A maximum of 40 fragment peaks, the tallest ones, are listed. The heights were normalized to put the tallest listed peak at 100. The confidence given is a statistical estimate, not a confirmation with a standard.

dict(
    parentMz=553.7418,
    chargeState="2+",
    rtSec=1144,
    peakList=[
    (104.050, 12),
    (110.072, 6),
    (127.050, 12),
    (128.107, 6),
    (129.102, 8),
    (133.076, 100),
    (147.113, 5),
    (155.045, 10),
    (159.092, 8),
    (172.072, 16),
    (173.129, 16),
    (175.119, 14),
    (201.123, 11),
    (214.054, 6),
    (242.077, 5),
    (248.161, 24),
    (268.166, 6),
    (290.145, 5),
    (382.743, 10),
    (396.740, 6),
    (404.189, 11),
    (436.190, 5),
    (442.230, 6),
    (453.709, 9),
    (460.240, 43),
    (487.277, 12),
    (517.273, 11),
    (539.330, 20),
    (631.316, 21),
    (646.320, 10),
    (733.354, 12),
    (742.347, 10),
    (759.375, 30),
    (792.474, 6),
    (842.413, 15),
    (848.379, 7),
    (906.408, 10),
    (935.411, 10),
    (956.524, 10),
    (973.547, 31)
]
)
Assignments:
147.11  y1 +K
248.16  y2 +T
460.24  y4 +PD
646.32  y5 +W
733.35  y6 +S
848.38  y7 +D
935.41  y8 +S
172.07  b2 +GN
129.10  y1-H2O
442.23  y4-H2O
155.05  b2-NH3
242.08  b3-NH3
159.09  Imm-W
Potential peptides:
* GNSDSWPDTK	confident, 99%
Chemical formula: C46H67N13O19; Precursor error: +1.3 ppm; Share of listed intensity explained: 28%; Bonds covered: 7 of 9; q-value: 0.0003

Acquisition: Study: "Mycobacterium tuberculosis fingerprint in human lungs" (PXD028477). The study covers Homo sapiens and Mycobacterium tuberculosis H37Rv. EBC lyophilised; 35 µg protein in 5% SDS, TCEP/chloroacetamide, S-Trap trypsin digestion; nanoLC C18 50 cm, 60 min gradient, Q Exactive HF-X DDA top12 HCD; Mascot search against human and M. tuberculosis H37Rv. The sample: material: exhaled breath condensate; extract: total protein, trypsin digest. Proteins were digested with trypsin. Which instrument? Q Exactive HF-X.